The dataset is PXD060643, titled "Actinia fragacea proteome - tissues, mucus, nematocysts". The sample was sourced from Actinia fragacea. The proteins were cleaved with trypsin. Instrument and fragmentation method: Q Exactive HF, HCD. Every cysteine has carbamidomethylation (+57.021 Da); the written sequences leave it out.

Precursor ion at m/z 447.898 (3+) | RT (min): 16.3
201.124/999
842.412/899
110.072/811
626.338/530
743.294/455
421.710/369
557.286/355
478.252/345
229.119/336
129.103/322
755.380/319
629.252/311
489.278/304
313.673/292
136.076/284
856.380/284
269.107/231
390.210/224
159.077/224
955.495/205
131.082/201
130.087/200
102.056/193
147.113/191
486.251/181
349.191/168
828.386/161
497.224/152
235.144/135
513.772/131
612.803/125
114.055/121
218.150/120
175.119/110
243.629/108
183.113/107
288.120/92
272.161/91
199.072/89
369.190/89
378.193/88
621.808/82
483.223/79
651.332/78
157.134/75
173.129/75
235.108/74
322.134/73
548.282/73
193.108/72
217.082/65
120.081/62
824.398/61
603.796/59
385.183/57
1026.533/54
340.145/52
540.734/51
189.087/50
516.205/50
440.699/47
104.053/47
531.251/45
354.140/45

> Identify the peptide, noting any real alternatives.
VESALSEHVNTR
How sure: firm
Other candidates: n/a

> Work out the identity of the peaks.
- 175.119: y1
- 390.210: y3
- 489.278: y4
- 626.338: y5
- 313.673: y5²⁺
- 755.380: y6
- 378.193: y6²⁺
- 842.412: y7
- 421.710: y7²⁺
- 955.495: y8
- 478.252: y8²⁺
- 1026.533: y9
- 513.772: y9²⁺
- 557.286: y10²⁺
- 621.808: y11²⁺
- 229.119: b2
- 369.190: y6-H2O²⁺
- 824.398: y7-H2O
- 548.282: y10-H2O²⁺
- 612.803: y11-H2O²⁺
- 201.124: a2
- 131.082: int. SA-CO
- 159.077: int. SA
- 189.087: int. ES-CO
- 199.072: int. ES-H2O
- 217.082: int. ES
- 272.161: int. SAL
- 288.120: int. ESA
- 354.140: int. SEH
- 102.056: imm. E
- 110.072: imm. H

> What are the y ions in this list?
y1, y3, y4, y5, y6, y7, y8, y9, y10 and y11.

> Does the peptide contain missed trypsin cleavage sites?
There are none.

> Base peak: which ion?
m/z 201.124 is identified as a2, representing the first 2 residues (VE), charge 1+, minus CO.

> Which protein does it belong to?
GRIP and coiled-coil domain-containing protein 2-like (LOC116301995, A0A6P8IJG5, Actinia tenebrosa), residues 1923 to 1934.